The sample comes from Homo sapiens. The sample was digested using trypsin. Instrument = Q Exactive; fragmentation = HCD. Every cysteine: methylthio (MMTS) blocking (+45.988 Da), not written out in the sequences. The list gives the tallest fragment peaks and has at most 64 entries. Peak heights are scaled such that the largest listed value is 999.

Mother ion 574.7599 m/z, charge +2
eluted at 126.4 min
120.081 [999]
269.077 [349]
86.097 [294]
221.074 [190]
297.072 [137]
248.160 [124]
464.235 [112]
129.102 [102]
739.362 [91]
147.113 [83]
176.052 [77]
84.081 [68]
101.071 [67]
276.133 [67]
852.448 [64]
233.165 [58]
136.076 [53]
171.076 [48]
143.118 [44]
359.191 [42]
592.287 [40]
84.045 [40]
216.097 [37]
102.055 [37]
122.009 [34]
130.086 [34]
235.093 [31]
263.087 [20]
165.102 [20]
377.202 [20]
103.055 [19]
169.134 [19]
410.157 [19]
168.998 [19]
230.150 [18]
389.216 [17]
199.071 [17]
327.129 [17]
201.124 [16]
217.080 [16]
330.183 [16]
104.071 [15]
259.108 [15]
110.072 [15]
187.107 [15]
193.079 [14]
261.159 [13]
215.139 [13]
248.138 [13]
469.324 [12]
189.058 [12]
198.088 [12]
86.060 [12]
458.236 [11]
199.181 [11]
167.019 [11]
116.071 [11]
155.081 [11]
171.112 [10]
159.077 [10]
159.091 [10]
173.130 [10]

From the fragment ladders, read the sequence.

The precursor has m/z 574.7599 and charge 2+, which gives a neutral mass of 1147.505 Da.

y ladder as read from the C-terminus, with water plus a proton (19.018) as the base:
y1 147.113: +128.095 = K
y2 248.160: +101.047 = T
y3 377.202: +129.042 = E
y4 464.235: +87.033 = S
y5 592.287: +128.052 = Q
y6 739.362: +147.075 = F
y7 852.448: +113.086 = L/I
From the last y ion up to MH+: 296.06 = possibly C(+45.99) + F

With a proton (1.007) as the starting point, the b ladder from the N-terminus reads:
b2 297.072: +296.065 = possibly C(+45.99) + F
b3 410.157: +113.085 = L/I

Sequence with mass gaps: {296.065}LFQSETK. Any L could be I.

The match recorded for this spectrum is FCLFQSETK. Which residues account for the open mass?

Gap 296.065 -> FC[+45.9877] (296.065)
Total: 1147.504 Da calculated, 1147.505 Da from the precursor.

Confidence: 99%
Ion assignments: immonium E-H2O 84.045, immonium K-NH3 84.081, immonium L/I 86.097, immonium Q 101.071, immonium E 102.055, immonium F 120.081, y1-H2O 129.102, y1-NH3 130.086, y1 147.113, internal-QS-H2O 198.088, internal-SE-H2O 199.071, internal-QS 216.097, internal-SE 217.080, y2-H2O 230.150, internal-LF-CO 233.165, internal-CL-CO 235.093, internal-FQ-CO 248.138, y2 248.160, internal-LF 261.159, internal-CL 263.087, a2 269.077, internal-FQ 276.133, b2 297.072, y3-H2O 359.191, y3 377.202, internal-LFQ 389.216, b3 410.157, y4 464.235, y5 592.287, y6 739.362, y7 852.448